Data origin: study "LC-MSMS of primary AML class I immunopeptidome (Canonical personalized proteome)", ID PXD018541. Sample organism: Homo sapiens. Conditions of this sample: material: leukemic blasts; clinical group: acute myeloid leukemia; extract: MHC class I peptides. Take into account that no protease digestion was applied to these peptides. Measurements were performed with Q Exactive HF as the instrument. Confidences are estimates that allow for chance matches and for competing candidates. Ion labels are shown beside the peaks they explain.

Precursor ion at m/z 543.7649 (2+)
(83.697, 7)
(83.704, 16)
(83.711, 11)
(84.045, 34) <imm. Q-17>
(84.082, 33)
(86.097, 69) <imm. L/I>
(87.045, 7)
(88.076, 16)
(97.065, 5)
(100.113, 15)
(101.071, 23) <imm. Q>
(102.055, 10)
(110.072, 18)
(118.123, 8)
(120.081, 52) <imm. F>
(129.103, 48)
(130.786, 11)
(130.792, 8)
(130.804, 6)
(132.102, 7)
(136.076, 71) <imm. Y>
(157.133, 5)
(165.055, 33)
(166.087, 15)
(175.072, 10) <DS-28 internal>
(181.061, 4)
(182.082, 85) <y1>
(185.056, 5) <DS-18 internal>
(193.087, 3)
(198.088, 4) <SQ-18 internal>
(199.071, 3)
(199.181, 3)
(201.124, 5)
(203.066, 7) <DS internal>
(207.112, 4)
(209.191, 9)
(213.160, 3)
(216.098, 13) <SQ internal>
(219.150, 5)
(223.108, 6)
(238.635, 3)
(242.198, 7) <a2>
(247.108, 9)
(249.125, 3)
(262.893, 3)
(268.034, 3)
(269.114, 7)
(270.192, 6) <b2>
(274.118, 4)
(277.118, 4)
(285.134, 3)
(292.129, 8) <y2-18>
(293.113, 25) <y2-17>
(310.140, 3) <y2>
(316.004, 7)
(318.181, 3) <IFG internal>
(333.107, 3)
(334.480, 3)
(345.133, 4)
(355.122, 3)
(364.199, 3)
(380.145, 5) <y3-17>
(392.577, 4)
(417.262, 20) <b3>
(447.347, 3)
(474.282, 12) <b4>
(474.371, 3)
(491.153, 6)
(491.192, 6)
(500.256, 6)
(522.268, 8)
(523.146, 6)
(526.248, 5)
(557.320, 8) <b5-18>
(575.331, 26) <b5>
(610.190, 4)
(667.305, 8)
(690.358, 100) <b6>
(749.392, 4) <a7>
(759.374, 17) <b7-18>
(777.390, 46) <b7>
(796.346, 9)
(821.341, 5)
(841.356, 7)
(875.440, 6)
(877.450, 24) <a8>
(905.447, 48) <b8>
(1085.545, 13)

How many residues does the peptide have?
The peptide has 9 residues.

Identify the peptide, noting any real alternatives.
RIFGTDSQY
Confidence: confident, 99%

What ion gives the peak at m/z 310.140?
The identity of the m/z 310.140 peak is y2: the last 2 residues (QY), charge 1+.